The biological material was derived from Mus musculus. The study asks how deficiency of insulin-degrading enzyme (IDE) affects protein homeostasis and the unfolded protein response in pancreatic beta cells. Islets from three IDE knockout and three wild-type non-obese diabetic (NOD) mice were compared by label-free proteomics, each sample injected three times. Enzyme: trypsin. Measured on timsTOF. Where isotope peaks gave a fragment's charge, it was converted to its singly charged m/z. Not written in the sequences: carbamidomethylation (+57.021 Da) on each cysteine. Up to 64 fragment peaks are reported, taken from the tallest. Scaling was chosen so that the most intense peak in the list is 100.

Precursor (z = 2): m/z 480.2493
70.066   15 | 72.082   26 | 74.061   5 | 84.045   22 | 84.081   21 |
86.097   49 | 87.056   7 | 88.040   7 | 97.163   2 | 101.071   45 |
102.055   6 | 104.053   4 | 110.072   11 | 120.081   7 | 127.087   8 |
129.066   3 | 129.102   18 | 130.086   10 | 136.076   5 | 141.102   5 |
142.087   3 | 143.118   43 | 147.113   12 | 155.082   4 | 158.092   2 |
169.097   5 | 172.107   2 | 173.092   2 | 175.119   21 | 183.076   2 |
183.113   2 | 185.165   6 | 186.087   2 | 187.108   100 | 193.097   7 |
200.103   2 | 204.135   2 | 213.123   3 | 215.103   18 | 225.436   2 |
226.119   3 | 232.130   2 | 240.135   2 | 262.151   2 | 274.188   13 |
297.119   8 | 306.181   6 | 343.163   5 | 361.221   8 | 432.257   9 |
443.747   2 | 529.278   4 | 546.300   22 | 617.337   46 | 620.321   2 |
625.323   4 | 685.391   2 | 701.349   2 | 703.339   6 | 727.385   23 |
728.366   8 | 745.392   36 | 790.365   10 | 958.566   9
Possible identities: {"DVQANASVR": "confident, 99%"}
Mods: none; Formula: C38H66N14O15; Error: +0.9 ppm; Bonds covered: 7 of 8; Source protein: Proton-coupled zinc antiporter SLC30A8 (Slc30a8, Q8BGG0); Observed mass: 958.484 Da; Stretches of unproven order: D1-V2
Peak labels: [(72.082, "immonium V"), (84.045, "immonium Q-NH3"), (87.056, "immonium N"), (88.040, "a1"), (101.071, "immonium Q"), (158.092, "y1-NH3"), (172.107, "QA-CO internal"), (175.119, "y1"), (186.087, "AN internal"), (187.108, "a2"), (200.103, "QA internal"), (215.103, "b2"), (274.188, "y2"), (343.163, "b3"), (361.221, "y3"), (432.257, "y4"), (529.278, "y5-NH3"), (546.300, "y5"), (617.337, "y6"), (727.385, "y7-H2O"), (728.366, "y7-NH3"), (745.392, "y7")]